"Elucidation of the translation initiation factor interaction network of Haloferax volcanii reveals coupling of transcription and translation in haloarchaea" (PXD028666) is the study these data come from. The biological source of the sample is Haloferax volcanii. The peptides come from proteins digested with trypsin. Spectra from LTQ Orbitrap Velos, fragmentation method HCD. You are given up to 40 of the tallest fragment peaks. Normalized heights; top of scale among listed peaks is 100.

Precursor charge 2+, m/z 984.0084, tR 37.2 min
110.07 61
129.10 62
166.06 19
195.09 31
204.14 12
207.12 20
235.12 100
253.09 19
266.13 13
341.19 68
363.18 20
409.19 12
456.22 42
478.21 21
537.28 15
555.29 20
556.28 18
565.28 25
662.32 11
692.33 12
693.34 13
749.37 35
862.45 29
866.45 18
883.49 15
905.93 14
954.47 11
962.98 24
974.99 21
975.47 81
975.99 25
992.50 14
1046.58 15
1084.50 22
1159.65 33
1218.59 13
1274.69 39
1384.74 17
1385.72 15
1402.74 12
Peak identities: y2 +GK 204.14, y3 +H 341.19, y4 +D 456.22, y5 +V 555.29, y6 +H 692.33, y7 +G 749.37, y8 +I 862.45, y10 +AI 1046.58, y11 +L 1159.65, y12 +N(deam) 1274.69, y13 +Q 1402.74, b5 565.28, b6 +Q 693.34, y1-H2O 129.10, y5-H2O 537.28, y13-H2O 1384.74, y13-NH3 1385.72, b9-NH3 975.47, precursor-H2O 2+ 974.99, int(GH) 195.09, int(PH-CO) 207.12, int(PH) 235.12, int(DH) 253.09, int(HQ) 266.13, int(PHQ) 363.18, int(GHVD) 409.19, int(PHQN(deam)) 478.21, int(PHQN(deam)LA) 662.32, imm H 110.07
Top candidate: SDKPHQN(deam)LAIIGHVDHGK (98%)
Formula: C85H135N27O27
Precursor error: +0.1 ppm
Explained intensity: 82%
Cleavages seen: 11 of 17
Neutral mass: 1966.002 Da
Residues the ladder does not order: S1-H5, A9-I10, G17-K18